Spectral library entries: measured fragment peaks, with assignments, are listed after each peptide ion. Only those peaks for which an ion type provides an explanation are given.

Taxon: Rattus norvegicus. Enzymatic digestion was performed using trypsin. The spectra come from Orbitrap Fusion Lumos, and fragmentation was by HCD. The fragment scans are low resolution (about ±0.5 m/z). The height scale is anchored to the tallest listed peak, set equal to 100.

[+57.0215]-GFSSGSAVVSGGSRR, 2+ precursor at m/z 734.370
120.16 21 imm F
175.15 42 y1
234.09 100 a2
262.09 28 b2
331.17 9 y2 or b3-H2O
349.07 10 b3
475.19 14 y4 or b5-H2O
515.27 10 y5-NH3
517.07 11 y11^2
560.33 13 y12^2
602.31 29 y6-NH3
619.33 10 y6
651.29 9 b7
677.47 16 y14^2
701.33 32 y7-NH3
702.36 12 y7-NH3+i
718.38 14 y7
725.27 22 prec-H2O^2
800.50 15 y8-NH3
871.47 10 y9-NH3
958.47 10 y10-NH3
1015.57 13 y11-NH3
1032.43 9 y11 or b12-H2O
1102.48 12 y12-NH3
1189.57 18 y13-NH3
Chance of being right: 85%

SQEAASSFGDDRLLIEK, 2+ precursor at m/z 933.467
129.14 29 y1-H2O
147.10 37 y1
199.19 23 b2-NH3
216.10 100 b2
258.16 55 y2-H2O
276.13 43 y2
328.11 22 b3-NH3
345.21 75 b3
389.20 26 y3
399.05 22 b4-NH3
416.33 30 b4
487.32 21 b5
771.53 17 y6
886.47 38 y7
887.49 23 y7+i
1058.62 29 y9
1205.61 17 y10
Chance of being right: 99%